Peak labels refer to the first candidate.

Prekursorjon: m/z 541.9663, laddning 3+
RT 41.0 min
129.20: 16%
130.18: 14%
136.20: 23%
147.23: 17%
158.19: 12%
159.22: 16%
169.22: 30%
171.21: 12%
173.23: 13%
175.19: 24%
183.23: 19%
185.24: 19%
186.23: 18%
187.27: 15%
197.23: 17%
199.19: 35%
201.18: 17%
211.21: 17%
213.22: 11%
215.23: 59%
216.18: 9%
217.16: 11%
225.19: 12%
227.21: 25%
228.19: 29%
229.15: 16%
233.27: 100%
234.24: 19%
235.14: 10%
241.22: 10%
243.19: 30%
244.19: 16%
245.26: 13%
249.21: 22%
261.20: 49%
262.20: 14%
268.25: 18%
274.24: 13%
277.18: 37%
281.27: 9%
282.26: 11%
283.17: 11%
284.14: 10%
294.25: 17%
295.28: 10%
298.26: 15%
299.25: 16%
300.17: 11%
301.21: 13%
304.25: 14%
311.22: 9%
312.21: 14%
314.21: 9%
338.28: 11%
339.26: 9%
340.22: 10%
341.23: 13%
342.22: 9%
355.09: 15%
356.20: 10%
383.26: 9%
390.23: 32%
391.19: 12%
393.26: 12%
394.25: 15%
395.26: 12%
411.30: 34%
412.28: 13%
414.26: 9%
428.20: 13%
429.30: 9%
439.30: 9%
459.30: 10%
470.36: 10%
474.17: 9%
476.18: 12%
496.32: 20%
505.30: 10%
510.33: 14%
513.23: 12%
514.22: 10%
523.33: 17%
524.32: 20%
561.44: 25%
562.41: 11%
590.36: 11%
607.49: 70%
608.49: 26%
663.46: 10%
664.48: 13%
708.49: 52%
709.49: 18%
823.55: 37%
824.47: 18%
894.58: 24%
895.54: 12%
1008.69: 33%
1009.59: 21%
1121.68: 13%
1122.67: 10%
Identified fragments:
m/z 158.19: y1-NH3
m/z 175.19: y1
m/z 233.27: a2
m/z 243.19: b2-H2O
m/z 261.20: b2
m/z 274.24: y2
m/z 390.23: b3
m/z 391.19: b3 13C
m/z 393.26: y3-H2O
m/z 394.25: y3-NH3
m/z 411.30: y3
m/z 510.33: y4
m/z 561.44: y10^2
m/z 607.49: y5 or b11^2
m/z 708.49: y6
m/z 709.49: y6 13C
m/z 823.55: y7
m/z 824.47: y7 13C
m/z 894.58: y8
m/z 895.54: y8 13C
m/z 1008.69: y9
m/z 1009.59: y9 13C
m/z 1121.68: y10
m/z 1122.67: y10 13C
Proposed peptide: LFEILNADTPVHVR (very high, 99%)
PTMs: none
Formula: C74H118N20O21
Calculated mass: 1622.8780 Da
Mass error: -0.6 ppm
Intensity explained: 37%
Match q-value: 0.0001
Taxon: Apis mellifera

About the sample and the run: Species: Apis mellifera. Sample conditions: material: hemocytes; extract: cell-surface tryptic shaving peptides. Proteins were cut into peptides with trypsin. Instrument used: Orbitrap Exploris 240. Fragmentation used: HCD. Fragment tolerance: 0.5 m/z.